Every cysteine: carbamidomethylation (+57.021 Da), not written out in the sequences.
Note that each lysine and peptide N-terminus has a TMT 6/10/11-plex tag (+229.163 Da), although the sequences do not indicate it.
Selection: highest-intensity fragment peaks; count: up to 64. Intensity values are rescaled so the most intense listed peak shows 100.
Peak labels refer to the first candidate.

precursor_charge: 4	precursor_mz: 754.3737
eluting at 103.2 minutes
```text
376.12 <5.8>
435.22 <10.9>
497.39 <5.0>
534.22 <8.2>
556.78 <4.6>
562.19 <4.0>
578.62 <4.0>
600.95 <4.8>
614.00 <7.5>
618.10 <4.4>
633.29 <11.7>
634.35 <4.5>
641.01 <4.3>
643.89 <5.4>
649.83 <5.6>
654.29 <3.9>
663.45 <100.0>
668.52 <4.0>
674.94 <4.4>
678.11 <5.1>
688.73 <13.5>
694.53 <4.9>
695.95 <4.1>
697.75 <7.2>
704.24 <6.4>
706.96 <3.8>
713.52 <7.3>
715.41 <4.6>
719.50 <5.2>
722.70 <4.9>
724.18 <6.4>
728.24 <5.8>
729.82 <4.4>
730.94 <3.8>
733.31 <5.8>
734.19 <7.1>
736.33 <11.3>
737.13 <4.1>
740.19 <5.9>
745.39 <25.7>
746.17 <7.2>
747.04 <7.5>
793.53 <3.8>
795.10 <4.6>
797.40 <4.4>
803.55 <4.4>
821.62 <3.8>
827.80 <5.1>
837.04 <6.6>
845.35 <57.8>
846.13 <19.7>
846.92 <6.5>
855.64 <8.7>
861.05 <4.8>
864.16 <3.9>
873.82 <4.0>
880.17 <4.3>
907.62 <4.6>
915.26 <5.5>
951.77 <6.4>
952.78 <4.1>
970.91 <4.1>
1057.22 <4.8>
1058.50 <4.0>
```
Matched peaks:
y(3) +YPR 435.22
y(4) +V 534.22
y(5) +V 633.29
y(14)++ 845.35
b(10)++ 663.45
y(5) iso1 634.35
Putative peptide: DFGDLSFTNVPQDDPYNNLVVYPR (prob. 90%)
Theoretical neutral mass: 3013.4661 Da
Intensity explained: 36%
Bond coverage: 4 of 23
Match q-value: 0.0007
From protein: Arginase-2, mitochondrial (Arg2, O08691)
Order not shown by the fragments: D1-V10, P11-L19, Y22-R24

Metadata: The sample is from Mus musculus. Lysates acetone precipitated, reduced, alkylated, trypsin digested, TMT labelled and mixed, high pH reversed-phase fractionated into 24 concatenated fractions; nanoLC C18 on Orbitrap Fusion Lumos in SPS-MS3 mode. The digesting enzyme was trypsin. Ion dissociation was performed by CID. Expect fragment mass errors of up to 0.5 m/z.